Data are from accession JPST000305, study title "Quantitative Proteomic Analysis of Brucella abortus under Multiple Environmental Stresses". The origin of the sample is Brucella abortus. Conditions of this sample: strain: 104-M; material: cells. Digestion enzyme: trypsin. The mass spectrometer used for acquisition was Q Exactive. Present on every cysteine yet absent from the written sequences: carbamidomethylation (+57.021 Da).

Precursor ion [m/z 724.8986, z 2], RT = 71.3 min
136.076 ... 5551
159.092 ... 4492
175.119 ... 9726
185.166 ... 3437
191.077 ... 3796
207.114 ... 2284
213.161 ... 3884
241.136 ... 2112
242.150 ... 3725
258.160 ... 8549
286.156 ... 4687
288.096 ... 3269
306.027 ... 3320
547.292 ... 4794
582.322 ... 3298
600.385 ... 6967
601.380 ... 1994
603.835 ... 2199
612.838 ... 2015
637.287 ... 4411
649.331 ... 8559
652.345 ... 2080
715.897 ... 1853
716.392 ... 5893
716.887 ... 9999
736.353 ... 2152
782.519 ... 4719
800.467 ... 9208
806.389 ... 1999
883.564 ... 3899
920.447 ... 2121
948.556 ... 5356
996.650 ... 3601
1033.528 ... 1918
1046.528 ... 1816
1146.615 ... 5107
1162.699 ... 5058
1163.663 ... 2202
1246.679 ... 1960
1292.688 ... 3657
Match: no peptide assigned